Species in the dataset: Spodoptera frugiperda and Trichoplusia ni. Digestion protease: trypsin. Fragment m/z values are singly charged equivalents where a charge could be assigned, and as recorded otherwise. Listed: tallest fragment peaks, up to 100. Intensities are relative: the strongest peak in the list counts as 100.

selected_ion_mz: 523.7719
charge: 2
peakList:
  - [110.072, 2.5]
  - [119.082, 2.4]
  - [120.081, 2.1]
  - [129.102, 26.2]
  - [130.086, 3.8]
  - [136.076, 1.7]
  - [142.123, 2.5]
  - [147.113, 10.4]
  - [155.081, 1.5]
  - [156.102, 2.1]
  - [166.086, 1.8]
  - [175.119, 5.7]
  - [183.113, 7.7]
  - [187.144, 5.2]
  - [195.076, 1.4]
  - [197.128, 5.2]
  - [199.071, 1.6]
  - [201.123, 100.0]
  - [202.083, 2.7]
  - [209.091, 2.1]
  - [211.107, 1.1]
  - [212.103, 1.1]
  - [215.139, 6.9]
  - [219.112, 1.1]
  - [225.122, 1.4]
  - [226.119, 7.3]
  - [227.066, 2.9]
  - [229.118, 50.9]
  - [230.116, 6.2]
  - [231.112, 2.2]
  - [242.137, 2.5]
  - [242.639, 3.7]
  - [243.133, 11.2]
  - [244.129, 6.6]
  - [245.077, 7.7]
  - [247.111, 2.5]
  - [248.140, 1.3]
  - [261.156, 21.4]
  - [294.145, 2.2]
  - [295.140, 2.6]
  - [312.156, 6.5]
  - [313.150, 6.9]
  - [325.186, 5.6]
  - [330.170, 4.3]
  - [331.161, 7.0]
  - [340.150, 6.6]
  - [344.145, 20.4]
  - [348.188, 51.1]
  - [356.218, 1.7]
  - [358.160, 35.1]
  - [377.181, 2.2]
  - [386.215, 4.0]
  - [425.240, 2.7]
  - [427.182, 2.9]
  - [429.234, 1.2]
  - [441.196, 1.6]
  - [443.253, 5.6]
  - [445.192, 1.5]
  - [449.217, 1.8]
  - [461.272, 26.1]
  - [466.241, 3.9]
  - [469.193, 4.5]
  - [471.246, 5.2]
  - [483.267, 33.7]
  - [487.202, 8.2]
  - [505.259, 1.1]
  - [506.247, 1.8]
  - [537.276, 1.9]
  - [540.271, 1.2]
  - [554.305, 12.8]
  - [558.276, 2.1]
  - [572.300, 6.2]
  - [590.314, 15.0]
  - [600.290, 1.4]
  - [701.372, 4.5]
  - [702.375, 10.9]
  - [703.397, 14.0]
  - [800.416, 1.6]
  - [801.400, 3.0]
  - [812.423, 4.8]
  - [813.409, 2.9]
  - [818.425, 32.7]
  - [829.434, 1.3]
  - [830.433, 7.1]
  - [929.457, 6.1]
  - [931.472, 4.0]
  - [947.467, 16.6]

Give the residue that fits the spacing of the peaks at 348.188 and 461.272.
For a gap of 113.084, the match is leucine or isoleucine (L/I), with residue mass 113.084.

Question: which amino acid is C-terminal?
The residue is lysine (K).

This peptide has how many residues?
9 residues in total.

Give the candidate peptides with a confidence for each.
VEDLEISNK
Confidence: 99%

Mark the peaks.
a2: 201.123
y3: 348.188
b2: 229.118
int. EDL: 358.160
y7: 818.425
y1-18: 129.102
y4: 461.272
y2: 261.156
b3: 344.145
y8: 947.467
y5: 590.314
y6: 703.397
int. LE: 243.133
y1: 147.113
int. EDLE: 487.202
int. ED: 245.077
y3-17: 331.161
int. LE-28: 215.139
y2-17: 244.129
int. EDL-18: 340.150
y5-18: 572.300
y8-18: 929.457
int. LEIS: 443.253
int. DLEI: 471.246
y1-17: 130.086
y7-17: 801.400
int. ED-18: 227.066
int. SN: 202.083
int. LEI: 356.218
y7-18: 800.416
int. LE-18: 225.122
b2-18: 211.107

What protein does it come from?
RNA helicase (LOC118263311, A0A2H1VLL7, Spodoptera frugiperda), residues 9 to 17.